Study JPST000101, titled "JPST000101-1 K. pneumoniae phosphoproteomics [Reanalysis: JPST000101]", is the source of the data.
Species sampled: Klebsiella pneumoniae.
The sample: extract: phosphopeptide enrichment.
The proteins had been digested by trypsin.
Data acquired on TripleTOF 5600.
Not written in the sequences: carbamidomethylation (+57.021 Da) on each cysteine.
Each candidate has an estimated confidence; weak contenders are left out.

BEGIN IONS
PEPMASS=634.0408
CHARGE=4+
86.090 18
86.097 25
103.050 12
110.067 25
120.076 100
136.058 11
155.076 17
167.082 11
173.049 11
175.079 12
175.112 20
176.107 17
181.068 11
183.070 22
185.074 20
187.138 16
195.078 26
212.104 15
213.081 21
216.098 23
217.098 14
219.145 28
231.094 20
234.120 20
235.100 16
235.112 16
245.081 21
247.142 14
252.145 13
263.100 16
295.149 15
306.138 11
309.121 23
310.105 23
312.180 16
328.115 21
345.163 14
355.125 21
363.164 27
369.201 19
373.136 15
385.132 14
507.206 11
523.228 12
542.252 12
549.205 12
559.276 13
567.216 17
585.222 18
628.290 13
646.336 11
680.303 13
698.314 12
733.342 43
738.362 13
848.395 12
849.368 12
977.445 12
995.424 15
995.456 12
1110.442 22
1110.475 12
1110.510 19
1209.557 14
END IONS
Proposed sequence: EAGDETIVFTNFVDFDSSW[Trp->Kynurenin]GHR
Confidence: low
Identified fragments:
* 312.180 = y2
* 369.201 = y3
* 559.276 = y4
* 733.342 = y6
* 995.424 = y8
* 1110.475 = y9
* 373.136 = b4
* 295.149 = y2-NH3
* 542.252 = y4-NH3
* 628.290 = y5-H2O
* 355.125 = b4-H2O
* 585.222 = b6-H2O
* 86.097 = Imm-L/I